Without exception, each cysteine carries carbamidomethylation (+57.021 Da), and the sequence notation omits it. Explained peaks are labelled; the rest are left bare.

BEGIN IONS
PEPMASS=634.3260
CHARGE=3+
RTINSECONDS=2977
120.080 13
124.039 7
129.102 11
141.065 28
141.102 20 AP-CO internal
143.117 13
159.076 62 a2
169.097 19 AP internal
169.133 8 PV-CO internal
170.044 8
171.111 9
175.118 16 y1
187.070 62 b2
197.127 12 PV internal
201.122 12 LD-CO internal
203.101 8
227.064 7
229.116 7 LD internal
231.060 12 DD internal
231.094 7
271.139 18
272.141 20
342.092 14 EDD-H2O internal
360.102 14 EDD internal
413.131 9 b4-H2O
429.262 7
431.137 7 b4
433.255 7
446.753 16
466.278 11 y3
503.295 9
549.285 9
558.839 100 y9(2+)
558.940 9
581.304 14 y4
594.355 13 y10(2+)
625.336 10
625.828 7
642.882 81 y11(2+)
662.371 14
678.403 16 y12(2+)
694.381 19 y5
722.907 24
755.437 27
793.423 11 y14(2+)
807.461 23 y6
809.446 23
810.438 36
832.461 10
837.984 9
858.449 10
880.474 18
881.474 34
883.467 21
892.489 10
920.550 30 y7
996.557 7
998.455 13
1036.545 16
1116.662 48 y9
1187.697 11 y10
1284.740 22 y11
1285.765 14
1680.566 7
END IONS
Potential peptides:
  GEEDDAPAPVLLLDKYR (almost certain, 99%)
Modifications: none
Chemical formula: C84H133N21O29
Mass error: -0.9 ppm
Intensity explained: 57%
Cleavages seen: 13 of 16
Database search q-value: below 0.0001
Protein's organism: Caenorhabditis elegans
Measured neutral mass: 1899.956 Da
Order taken from the database: G1-E2, P9-V10, K15-Y16

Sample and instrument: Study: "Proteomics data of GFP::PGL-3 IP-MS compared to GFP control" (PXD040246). The sample analysed here came from Caenorhabditis elegans. Sample details: material: embryos; treatment: heat stress (26 °C); extract: GFP-Trap immunoprecipitation. Proteolysis was carried out with trypsin. Fragment spectra were generated by HCD and measured on Orbitrap Exploris 480.